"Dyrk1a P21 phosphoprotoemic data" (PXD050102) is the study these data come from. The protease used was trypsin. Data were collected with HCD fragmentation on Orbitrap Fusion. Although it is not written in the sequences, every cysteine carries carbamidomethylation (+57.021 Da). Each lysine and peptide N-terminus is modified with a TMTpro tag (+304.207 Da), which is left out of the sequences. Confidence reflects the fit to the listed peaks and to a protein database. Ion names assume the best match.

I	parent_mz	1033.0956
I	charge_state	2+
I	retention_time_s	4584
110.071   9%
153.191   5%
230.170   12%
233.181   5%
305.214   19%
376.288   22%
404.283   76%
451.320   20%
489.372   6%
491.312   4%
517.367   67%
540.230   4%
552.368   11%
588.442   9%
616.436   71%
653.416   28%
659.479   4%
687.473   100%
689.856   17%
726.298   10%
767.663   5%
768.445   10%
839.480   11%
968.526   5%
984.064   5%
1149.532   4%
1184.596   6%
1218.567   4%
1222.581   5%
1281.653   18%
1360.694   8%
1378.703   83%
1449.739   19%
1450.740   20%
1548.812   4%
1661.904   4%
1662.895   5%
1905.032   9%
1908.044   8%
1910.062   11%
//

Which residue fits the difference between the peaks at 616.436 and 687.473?
Gap 71.037: alanine (A), residue mass 71.037.

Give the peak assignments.
451.320,y1 +K
552.368,y2 +T
653.416,y3 +T
768.445,y4 +N[+0.9840]
839.480,y5 +A
968.526,y6 +E
1184.596,y8 +SE
1281.653,y9 +P
1378.703,y10 +P
689.856,y10²⁺
1449.739,y11 +A
1548.812,y12 +V
1661.904,y13 +L
404.283,b1 +V
517.367,b2 +L
616.436,b3 +V
687.473,b4 +A
1360.694,y10-H2O
376.288,a1
489.372,a2
588.442,a3
659.479,a4
540.230,int(PPSEE)
305.214,tag ion
1450.740,y11+i
1662.895,y13+i

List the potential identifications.
  VLVAPPSEEAN[+0.9840]TTK - 0.99

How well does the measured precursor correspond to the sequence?
m/z calculated: 1033.0873. Resulting error: +8.1 ppm.

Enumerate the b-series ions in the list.
b1, b2, b3 and b4.

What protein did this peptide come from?
Excitatory amino acid transporter 2 (Slc1a2, P43006), residues 195 to 208.